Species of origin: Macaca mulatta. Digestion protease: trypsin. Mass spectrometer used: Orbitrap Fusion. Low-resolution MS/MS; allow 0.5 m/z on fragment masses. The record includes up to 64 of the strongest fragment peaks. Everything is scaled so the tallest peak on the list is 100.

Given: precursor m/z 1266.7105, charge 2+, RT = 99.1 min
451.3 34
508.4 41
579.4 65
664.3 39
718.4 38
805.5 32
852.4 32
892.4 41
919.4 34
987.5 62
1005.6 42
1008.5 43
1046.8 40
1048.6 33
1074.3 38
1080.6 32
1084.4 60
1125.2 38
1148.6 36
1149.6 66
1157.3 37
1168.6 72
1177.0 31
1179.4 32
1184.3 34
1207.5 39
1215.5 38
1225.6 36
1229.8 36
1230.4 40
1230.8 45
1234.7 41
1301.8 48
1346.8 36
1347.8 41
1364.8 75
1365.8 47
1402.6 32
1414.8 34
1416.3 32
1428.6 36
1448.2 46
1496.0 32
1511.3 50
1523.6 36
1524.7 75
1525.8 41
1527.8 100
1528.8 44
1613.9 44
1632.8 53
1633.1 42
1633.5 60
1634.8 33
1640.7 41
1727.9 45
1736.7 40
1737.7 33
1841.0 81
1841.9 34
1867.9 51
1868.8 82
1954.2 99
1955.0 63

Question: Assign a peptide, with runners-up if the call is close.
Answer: (tmtpro)-VVSQSSIYSQTENLIAGK(tmtpro), probability 0.99

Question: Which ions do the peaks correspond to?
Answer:
m/z 1527.8: y11
m/z 1954.2: b15
m/z 1841.0: b14
m/z 1364.8: y10
m/z 1168.6: b8
m/z 1149.6: y8
m/z 579.4: y3
m/z 1955.0: b15 isotope
m/z 987.5: b7-H2O
m/z 1365.8: y10 isotope
m/z 1727.9: y13
m/z 1528.8: y11 isotope
m/z 1613.9: b12
m/z 1005.6: b7
m/z 508.4: y2
m/z 892.4: b6
m/z 1640.7: y12
m/z 718.4: b4
m/z 1841.9: b14 isotope
m/z 451.3: y1
m/z 919.4: y6
m/z 1048.6: y7
m/z 805.5: y5 or b5

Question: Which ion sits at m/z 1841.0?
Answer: The m/z 1841.0 peak is b14, meaning the first 14 residues (VVSQSSIYSQTENL), charge 1+.

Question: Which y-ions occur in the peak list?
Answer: y1, y2, y3, y6, y7, y8, y10, y11, y12 and y13.

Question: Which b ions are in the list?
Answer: b4, b6, b7, b8, b12, b14 and b15.